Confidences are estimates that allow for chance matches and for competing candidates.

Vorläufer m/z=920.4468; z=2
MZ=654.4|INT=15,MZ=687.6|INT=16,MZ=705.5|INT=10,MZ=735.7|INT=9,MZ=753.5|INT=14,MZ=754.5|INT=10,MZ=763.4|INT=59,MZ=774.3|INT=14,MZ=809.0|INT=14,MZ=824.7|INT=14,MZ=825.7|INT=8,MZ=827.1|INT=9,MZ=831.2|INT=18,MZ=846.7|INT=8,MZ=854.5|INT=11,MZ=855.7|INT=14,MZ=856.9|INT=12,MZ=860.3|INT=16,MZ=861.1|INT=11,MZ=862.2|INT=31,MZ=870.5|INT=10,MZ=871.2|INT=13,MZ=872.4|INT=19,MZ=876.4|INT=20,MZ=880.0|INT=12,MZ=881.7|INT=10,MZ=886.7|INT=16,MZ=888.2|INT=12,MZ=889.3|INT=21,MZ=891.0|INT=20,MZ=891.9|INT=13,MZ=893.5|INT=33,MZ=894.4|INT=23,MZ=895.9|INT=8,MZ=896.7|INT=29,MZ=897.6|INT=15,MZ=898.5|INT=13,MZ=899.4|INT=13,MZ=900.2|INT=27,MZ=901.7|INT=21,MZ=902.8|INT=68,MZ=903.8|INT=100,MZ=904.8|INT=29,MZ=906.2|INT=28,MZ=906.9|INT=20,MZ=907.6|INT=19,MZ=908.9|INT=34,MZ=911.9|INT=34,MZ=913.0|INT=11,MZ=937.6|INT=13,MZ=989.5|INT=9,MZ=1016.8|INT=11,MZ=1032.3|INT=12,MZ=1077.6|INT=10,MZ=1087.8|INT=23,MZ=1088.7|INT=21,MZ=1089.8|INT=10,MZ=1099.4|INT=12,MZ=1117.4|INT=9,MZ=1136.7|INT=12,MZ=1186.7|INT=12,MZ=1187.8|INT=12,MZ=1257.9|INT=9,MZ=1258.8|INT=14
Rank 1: [Acetyl]-ASSGHTAVAITDNPATER [0.90]
Modifications: acetylation on the N-terminus
Elemental formula: C75H122N24O30
Theoretical neutral mass: 1838.8759 Da
Precursor error: +1.7 ppm
Share of listed intensity explained: 26%
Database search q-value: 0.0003
Organism: Selaginella moellendorffii
Observed mass: 1838.879 Da
Residues the ladder does not order: A1-T6, T11-D12, N13-R18
Identified fragments:
* 654.4 = b7
* 687.6 = y6
* 735.7 = b8-H2O
* 753.5 = b8
* 824.7 = b9
* 825.7 = b9 13C
* 903.8 = y8
* 904.8 = y8 13C
* 911.9 = precursor-H2O++
* 937.6 = b10
* 1016.8 = y9
* 1087.8 = y10
* 1186.7 = y11
* 1257.9 = y12

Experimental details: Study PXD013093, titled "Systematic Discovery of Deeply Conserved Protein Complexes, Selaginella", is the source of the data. Material from Selaginella moellendorffii was analysed. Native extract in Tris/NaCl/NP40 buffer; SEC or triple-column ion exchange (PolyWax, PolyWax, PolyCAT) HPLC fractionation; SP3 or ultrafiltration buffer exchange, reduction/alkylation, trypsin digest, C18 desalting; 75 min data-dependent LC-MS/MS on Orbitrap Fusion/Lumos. Digestion: trypsin. Instrument for these spectra: Orbitrap Fusion Lumos. Low-resolution MS/MS; allow 0.5 m/z on fragment masses.